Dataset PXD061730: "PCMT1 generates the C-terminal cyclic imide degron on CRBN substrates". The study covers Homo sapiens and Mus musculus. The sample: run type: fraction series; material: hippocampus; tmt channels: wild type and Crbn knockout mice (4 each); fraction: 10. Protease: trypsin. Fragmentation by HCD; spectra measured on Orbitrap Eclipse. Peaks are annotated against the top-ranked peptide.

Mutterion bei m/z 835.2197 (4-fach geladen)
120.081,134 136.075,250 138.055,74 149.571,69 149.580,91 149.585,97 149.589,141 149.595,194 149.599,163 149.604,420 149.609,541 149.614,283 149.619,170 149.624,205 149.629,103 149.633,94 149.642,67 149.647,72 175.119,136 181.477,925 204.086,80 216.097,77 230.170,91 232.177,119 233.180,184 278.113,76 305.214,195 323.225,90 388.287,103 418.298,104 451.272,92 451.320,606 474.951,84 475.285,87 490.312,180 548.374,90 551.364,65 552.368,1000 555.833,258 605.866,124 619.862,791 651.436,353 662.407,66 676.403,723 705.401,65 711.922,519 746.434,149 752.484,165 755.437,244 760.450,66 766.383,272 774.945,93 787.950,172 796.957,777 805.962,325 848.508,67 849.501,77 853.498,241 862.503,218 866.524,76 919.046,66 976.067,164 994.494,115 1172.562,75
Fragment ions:
- y2, 552.368
- b5(2+), 619.862
- b9-H2O(2+), 796.957
- b6(2+), 676.403
- y1, 451.320
- b7(2+), 711.922
- y3, 651.436
- b9(2+), 805.962
- b4(2+), 555.833
- Imm-Y, 136.075
- b8(2+), 755.437
- b10-H2O(2+), 853.498
- b10(2+), 862.503
- intact tag, 305.214
- b3(2+), 490.312
- y4, 752.484
- b12(2+), 976.067
- b8-H2O(2+), 746.434
- y6-H2O(2+), 475.285
- y5-NH3, 849.501
- internal TN, 216.097
- y5, 866.524
- internal NY, 278.113
- y5-H2O, 848.508
- b11(2+), 919.046
Sequences that fit:
* (+304.21)-K(+304.21)NQMQIASTLLNYGAETNTVTK(+304.21) (0.99)
Modified residues: a TMTpro tag on the N-terminus, a TMTpro tag on K1 and a TMTpro tag on K22 | Matched intensity: 56% | Bond coverage: 15 of 21